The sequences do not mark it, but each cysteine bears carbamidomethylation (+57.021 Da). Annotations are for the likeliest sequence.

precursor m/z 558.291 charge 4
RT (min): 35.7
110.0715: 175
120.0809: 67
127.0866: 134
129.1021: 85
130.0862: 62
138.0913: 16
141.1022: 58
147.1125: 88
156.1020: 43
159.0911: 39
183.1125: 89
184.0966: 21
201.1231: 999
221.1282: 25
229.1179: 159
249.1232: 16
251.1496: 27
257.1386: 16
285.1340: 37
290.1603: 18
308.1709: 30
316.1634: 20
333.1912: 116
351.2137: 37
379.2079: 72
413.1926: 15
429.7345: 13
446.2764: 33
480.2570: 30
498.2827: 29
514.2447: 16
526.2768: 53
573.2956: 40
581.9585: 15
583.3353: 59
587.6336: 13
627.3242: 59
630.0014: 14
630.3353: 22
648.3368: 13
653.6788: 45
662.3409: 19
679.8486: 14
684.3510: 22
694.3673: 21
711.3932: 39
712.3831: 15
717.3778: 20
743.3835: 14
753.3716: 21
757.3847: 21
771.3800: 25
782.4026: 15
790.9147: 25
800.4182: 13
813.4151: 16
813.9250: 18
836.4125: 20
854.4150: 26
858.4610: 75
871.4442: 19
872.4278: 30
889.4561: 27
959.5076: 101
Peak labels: -
Best candidate: no confident match
Measured neutral mass: 2229.135 Da

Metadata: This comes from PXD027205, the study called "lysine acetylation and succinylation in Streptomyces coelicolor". Source species: Streptomyces coelicolor. The proteins had been digested by trypsin. Instrument: Q Exactive HF-X; fragmentation: HCD.